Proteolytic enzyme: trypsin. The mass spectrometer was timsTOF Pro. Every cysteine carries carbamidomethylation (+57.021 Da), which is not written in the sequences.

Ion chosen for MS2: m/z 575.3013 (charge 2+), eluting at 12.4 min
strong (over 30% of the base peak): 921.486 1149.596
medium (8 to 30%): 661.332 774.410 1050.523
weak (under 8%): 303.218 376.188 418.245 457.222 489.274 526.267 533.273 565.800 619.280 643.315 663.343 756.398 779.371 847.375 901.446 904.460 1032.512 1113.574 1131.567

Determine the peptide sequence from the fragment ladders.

For precursor m/z 575.3013 and charge 2+: neutral mass 1148.588 Da.

y ladder as read from the C-terminus, with water plus a proton (19.018) as the base:
y2 303.218: +284.200 = possibly K + R (order not shown)
y3 418.245: +115.027 = D
y4 533.273: +115.028 = D
y5 661.332: +128.059 = Q
y6 774.410: +113.078 = L/I
y7 921.486: +147.076 = F
y8 1050.523: +129.037 = E
Remaining mass between the last y ion and MH+: 99.07 = V

Series: b; read from: N-terminus; start: a proton (1.007):
b ion 376.188: +375.181 = residues left unassigned
b ion 489.274: +113.086 = L/I
b ion 847.375: +358.101 = residues left unassigned
Interval from the last b ion to the full peptide (MH+ less H2O): 284.21 = possibly K + R (order not shown)

Result: VEFLQDD[284.200 Da], incomplete where a mass is shown. I and L are not distinguished.

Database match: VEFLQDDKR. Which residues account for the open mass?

284.200 = KR (calculated 284.196)
The peptide's calculated mass is 1148.583 Da.

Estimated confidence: 99%
Explained peaks: 303.218 y2; 376.188 b3; 418.245 y3; 489.274 b4; 533.273 y4; 643.315 y5-H2O; 661.332 y5; 756.398 y6-H2O; 774.410 y6; 847.375 b7; 904.460 y7-NH3; 921.486 y7; 1032.512 y8-H2O; 1050.523 y8; 1149.596 precursor